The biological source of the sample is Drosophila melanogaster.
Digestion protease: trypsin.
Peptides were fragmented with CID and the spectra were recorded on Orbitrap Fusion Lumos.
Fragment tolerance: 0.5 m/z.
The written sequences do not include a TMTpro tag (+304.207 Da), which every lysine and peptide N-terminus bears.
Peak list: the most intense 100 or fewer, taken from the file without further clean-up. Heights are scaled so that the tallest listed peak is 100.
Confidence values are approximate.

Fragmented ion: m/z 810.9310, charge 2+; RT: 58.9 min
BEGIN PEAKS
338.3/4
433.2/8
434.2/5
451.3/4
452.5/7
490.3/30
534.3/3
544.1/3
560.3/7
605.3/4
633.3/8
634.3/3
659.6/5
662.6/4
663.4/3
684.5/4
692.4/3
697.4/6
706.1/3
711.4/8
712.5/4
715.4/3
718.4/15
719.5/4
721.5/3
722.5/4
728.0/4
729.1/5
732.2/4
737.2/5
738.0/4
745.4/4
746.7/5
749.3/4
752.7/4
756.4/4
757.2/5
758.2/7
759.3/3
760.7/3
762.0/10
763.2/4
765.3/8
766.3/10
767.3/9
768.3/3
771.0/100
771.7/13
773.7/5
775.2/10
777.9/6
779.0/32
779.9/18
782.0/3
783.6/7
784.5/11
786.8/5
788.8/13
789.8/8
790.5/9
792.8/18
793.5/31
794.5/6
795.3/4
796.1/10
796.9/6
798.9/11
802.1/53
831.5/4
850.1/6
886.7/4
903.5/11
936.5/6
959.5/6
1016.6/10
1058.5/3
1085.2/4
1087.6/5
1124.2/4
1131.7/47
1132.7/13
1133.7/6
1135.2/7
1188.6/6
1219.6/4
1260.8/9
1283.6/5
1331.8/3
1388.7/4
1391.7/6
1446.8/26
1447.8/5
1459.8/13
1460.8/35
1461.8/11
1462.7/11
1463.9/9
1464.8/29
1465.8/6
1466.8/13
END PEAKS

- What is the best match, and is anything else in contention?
  GATQQILDEADR [99%]

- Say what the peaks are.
  - 490.3: y4
- 605.3: y5
- 718.4: y6
- 831.5: y7
- 959.5: y8
- 1087.6: y9
- 1188.6: y10
- 433.2: b2
- 534.3: b3
- 790.5: b5
- 903.5: b6
- 1016.6: b7
- 1131.7: b8
- 1260.8: b9
- 1331.8: b10
- 1446.8: b11
- 802.1: parent-H2O++
- 719.5: y6 M+1
- 1132.7: b8 M+1
- 1447.8: b11 M+1

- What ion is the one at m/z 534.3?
  Ion b3 is the peak at m/z 534.3: the first 3 residues (GAT), charge 1+.

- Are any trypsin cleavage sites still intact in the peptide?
  No missed cleavages.

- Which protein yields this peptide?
  T-complex protein 1 subunit beta (CCT2, Q9W392), residues 377 to 388.